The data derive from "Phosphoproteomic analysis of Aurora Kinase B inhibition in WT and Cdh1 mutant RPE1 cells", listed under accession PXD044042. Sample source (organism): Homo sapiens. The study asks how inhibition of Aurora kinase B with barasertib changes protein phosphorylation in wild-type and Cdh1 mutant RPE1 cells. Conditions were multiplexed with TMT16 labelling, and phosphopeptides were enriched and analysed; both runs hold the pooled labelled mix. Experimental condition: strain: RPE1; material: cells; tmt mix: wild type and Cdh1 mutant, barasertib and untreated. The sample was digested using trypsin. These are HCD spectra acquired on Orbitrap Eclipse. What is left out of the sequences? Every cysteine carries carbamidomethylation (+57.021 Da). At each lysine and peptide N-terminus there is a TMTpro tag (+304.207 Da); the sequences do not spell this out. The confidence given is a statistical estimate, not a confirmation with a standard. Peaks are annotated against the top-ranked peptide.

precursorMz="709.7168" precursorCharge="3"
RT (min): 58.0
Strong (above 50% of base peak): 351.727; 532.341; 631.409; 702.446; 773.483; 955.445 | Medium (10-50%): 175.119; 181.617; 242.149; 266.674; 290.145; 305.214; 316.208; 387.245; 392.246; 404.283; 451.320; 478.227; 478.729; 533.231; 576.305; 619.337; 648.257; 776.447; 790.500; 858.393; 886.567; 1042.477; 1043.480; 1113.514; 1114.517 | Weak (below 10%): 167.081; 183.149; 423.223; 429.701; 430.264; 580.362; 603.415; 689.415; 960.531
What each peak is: 773.48: b5; 532.34: b2; 631.41: b3; 702.45: b4; 955.45: y8; 290.15: y2; 533.23: y4; 858.39: y7; 404.28: b1; 175.12: y1; 1043.48: y9 13C; 1042.48: y9; 1114.52: y10 13C; 1113.51: y10; 886.57: b6; 478.73: y8²⁺ 13C; 478.23: y8²⁺; 242.15: int(LQ); 305.21: cleaved tag; 648.26: y5; 429.70: y7²⁺; 423.22: int(PPLD); 603.42: a3
Best hit: VQVAALQASPPLDQDDR [99%]
Modified residues: only the fixed ones
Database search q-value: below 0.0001
Protein match: Tight junction protein 2 (TJP2, Q9UDY2)
Residues: 122-138
Species: Homo sapiens
Neutral mass: 2126.129 Da
Stretches of unproven order: P11-L12, Q14-D15